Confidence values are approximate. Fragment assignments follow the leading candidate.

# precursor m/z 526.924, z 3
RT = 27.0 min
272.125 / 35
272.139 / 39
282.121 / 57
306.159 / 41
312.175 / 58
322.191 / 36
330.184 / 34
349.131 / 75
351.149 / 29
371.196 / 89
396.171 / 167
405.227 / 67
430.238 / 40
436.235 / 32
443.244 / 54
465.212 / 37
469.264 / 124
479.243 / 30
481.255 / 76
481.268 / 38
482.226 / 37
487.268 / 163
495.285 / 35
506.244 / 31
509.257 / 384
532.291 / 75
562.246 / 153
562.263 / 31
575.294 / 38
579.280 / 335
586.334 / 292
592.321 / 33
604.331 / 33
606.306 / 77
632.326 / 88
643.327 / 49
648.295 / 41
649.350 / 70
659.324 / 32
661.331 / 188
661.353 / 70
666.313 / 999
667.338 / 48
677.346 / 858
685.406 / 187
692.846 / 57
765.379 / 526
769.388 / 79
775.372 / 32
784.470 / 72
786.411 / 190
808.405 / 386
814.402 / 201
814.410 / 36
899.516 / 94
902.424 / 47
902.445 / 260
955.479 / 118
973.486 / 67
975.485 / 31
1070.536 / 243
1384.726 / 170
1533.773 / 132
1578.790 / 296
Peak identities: 322.191 (y2 +FR); 482.226 (y3 +C[+57.0215]); 579.280 (y4 +P); 666.313 (y5 +S); 765.379 (y6 +V); 902.424 (y7 +H); 973.486 (y8 +A); 1070.536 (y9 +P); 592.321 (y10^2+ +I); 692.846 (y12^2+ +SN); 282.121 (b2 +[+57.0215]-HS); 396.171 (b3 +N); 509.257 (b4 +I); 606.306 (b5 +P); 677.346 (b6 +A); 814.402 (b7 +H); 562.246 (y4-NH3); 648.295 (y5-H2O); 955.479 (y8-H2O); 659.324 (b6-H2O); 481.255 (a4); 649.350 (a6); 786.411 (a7); 1578.790 (precursor); 306.159 (int PAH); 405.227 (int PAHV)
Candidate: [+57.0215]-HSNIPAHVSPC[+57.0215]FR [possible]; or H[+57.0215]SNIPAHVSPC[+57.0215]FR [possible]
Neutral mass: 1577.750 Da

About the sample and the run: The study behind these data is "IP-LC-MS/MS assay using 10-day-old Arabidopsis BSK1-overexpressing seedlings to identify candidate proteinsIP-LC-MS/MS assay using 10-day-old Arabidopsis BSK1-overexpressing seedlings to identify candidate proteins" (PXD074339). The sample analysed here came from Arabidopsis thaliana. Sample details: material: seedlings; time: 10 days; extract: anti-GFP immunoprecipitation. Proteins were digested with trypsin. Mass spectrometer: timsTOF Pro. Fragmentation method: CID.